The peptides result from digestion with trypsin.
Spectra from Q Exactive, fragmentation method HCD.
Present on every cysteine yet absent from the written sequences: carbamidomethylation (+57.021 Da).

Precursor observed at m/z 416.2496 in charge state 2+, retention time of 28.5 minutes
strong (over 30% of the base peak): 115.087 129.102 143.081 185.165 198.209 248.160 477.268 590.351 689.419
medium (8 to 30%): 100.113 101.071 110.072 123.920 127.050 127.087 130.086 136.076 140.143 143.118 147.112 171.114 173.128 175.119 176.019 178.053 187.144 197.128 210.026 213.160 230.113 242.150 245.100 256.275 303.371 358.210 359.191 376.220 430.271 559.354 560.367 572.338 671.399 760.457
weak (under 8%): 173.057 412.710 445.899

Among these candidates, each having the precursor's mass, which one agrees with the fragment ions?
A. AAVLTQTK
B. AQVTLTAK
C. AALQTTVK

Answer: A (AAVLTQTK).

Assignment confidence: 99%
What each peak is: [(101.071, "immonium Q"), (115.087, "a2+"), (129.102, "y1-H2O+"), (130.086, "y1-NH3+"), (143.081, "b2+"), (143.118, "internal-AV-CO"), (147.112, "y1+"), (171.114, "internal-AV"), (185.165, "internal-VL-CO"), (213.160, "internal-VL"), (230.113, "internal-TQ"), (242.150, "b3+"), (248.160, "y2+"), (358.210, "y3-H2O+"), (359.191, "y3-NH3+"), (376.220, "y3+"), (477.268, "y4+"), (572.338, "y5-H2O+"), (590.351, "y5+"), (689.419, "y6+"), (760.457, "y7+")]